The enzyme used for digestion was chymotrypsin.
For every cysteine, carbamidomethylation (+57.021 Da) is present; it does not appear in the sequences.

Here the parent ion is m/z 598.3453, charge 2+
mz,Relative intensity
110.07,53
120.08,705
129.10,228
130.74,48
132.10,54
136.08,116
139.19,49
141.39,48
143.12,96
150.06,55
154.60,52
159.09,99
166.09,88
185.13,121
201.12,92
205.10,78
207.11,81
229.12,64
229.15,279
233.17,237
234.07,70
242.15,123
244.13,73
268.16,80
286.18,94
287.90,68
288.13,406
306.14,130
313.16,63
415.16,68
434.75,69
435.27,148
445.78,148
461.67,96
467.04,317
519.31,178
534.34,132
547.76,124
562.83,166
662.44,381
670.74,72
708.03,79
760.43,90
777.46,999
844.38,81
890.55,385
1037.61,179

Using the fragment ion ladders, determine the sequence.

The precursor has m/z 598.3453 and charge 2+, which gives a neutral mass of 1194.676 Da.

Start at 19.018 (water plus a proton) and follow the y series from the C-terminus:
y1 132.10: +113.08 = L/I
y3 435.27: +303.17 = tentatively F + R, order unknown
y4 534.34: +99.07 = V
y5 662.44: +128.10 = K
y6 777.46: +115.02 = D
y7 890.55: +113.09 = L/I
y8 1037.61: +147.06 = F
Intact peptide (MH+) less the final y ion: 158.07 = tentatively A + S, or G + T, order unknown

Together the steps give <gap 158.07>FLDKV<gap 303.17>L, with each open stretch written as its mass. L is written for L/I.

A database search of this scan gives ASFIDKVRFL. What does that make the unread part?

The gap of 158.07 is AS, calculated 158.069.
The gap of 303.17 is RF, calculated 303.170.
Total: 1194.676 Da calculated, 1194.676 Da from the precursor.

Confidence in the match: secure
Peak identities:
ion	m/z
imm. F	120.08
y(1)+	132.10
int ID-CO	201.12
int ID	229.12
int DK	244.13
b(3)-H2O+	288.13
b(3)+	306.14
y(3)+	435.27
y(7)++	445.78
y(8)++	519.31
y(4)+	534.34
y(9)++	562.83
y(5)+	662.44
y(6)-NH3+	760.43
y(6)+	777.46
y(7)+	890.55
y(8)+	1037.61